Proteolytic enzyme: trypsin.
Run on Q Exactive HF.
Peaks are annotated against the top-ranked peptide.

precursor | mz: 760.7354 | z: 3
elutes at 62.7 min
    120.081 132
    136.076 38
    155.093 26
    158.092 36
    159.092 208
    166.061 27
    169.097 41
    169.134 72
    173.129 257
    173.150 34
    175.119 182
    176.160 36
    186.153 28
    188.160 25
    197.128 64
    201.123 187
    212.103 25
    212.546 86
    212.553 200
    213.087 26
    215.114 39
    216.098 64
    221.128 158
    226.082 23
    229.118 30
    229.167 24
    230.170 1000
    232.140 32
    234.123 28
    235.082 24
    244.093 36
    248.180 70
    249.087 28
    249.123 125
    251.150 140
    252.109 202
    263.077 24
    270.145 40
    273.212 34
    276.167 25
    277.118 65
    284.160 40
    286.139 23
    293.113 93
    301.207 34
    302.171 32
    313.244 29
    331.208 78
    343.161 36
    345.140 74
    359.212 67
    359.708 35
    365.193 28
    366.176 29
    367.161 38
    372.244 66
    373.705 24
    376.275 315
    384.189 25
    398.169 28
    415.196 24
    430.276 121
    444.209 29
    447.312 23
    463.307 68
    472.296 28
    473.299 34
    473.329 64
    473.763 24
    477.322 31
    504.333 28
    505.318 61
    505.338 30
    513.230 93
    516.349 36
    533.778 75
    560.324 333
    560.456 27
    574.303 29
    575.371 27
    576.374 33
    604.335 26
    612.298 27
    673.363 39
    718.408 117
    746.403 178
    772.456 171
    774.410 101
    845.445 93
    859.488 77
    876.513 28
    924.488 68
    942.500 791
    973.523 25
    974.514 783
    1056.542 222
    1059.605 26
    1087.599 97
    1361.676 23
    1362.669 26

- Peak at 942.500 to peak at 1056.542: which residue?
  Gap: 114.042 | Match: asparagine (N) | Residue mass: 114.043

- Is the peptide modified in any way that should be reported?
  Yes: a TMT 6/10/11-plex tag on K3.

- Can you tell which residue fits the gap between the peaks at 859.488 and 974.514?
  It works out to 115.026, which fits aspartate (D) (residue mass 115.027).

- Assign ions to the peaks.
  175.119	y1
232.140	y2
331.208	y3
430.276	y4
673.363	y6
774.410	y7
845.445	y8
942.500	y9
1056.542	y10
560.324	b3
746.403	b4
373.705	b4^2
859.488	b5
974.514	b6
1087.599	b7
158.092	y1-NH3
215.114	y2-NH3
924.488	y9-H2O
365.193	b4-NH3^2
718.408	a4
1059.605	a7
270.145	int PAT
343.161	int NEV
345.140	int TNE
366.176	int DIH
384.189	int NPAT
415.196	int WID
444.209	int TNEV
513.230	int PATNE
612.298	int PATNEV
772.456	int DK[+229.1629]WI
159.092	imm(W)
230.170	whole tag

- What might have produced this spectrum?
  SDK[+229.1629]WIDIHNPATNEVVGR
Estimated confidence: 99%

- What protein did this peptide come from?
  Methylmalonate-semialdehyde/malonate-semialdehyde dehydrogenase [acylating], mitochondrial (Aldh6a1, Q9EQ20), residues 53 to 70.